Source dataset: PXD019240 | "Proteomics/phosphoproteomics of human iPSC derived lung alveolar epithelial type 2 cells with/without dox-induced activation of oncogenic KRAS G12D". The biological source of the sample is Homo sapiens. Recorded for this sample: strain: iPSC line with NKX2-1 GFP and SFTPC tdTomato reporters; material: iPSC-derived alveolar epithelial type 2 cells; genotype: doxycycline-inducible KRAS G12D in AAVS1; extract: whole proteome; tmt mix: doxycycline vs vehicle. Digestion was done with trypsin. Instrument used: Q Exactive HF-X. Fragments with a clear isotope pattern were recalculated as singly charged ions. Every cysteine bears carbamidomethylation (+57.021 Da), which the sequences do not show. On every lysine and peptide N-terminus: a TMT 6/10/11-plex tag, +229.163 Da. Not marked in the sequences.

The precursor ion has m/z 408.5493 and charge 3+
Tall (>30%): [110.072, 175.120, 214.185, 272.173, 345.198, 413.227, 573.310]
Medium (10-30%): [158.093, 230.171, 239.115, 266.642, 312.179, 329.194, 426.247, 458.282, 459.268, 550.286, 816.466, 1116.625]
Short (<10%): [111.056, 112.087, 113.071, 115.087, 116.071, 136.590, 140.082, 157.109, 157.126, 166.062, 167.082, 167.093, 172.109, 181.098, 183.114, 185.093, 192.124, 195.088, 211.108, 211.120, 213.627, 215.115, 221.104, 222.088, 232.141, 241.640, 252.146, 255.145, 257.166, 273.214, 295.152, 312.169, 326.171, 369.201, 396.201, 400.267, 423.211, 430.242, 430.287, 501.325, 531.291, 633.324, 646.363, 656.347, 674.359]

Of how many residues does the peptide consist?
Length: 8 residues.

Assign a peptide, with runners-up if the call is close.
DIDTHTHR
Conf.: 99%

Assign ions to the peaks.
110.072	Imm-H
112.087	Imm-R-NH3
157.109	y1-H2O
158.093	y1-NH3
175.120	y1
211.120	internal TH-CO
221.104	internal TH-H2O
230.171	whole tag
239.115	internal TH
266.642	y4-H2O++
295.152	y2-NH3
312.179	y2
326.171	y5++
345.198	b1
396.201	y3-NH3
413.227	y3
430.287	a2
458.282	b2
550.286	y4
573.310	b3
633.324	y5-H2O
646.363	a4
656.347	b4-H2O
674.359	b4